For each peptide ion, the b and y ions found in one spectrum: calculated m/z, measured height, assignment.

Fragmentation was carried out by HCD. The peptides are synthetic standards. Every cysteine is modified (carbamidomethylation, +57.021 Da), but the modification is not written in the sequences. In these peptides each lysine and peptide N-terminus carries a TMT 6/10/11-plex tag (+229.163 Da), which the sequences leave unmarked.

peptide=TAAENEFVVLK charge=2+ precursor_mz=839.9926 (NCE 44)
(331.2179, 65) b1
(376.2757, 92) y1
(402.2550, 73) b2
(473.2921, 55) b3
(489.3598, 71) y2
(588.4282, 53) y3
(602.3347, 57) b4
(687.4966, 23) y4
(716.3776, 47) b5
(834.5651, 18) y5
(845.4202, 100) b6
(963.6076, 4) y6
(992.4886, 83) b7
(1077.6505, 6) y7
(1091.5570, 43) b8
(1190.6255, 16) b9
(1277.7302, 2) y9
(1303.7096, 4) b10
(1348.7673, 4) y10

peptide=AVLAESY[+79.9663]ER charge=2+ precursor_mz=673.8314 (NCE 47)
(175.1190, 95) y1
(301.2073, 100) b1
(304.1616, 11) y2
(400.2757, 83) b2
(513.3598, 63) b3
(547.1912, 6) y3
(584.3969, 42) b4
(634.2232, 29) y4
(713.4395, 28) b5
(763.2658, 3) y5
(800.4716, 11) b6
(834.3029, 12) y6
(947.3870, 7) y7
(1046.4554, 5) y8

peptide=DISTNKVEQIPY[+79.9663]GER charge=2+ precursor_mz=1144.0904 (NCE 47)
(175.1190, 36) y1
(304.1616, 4) y2
(345.1971, 100) b1
(361.1830, 10) y3
(458.2812, 17) b2
(545.3132, 18) b3
(608.8687, 4) b7++
(646.3609, 6) b4
(673.3900, 8) b8++
(701.2654, 24) y5
(737.4193, 6) b9++
(760.4039, 10) b5
(814.3495, 5) y6
(1117.6617, 5) b6
(1216.7301, 2) b7
(1345.7727, 2) b8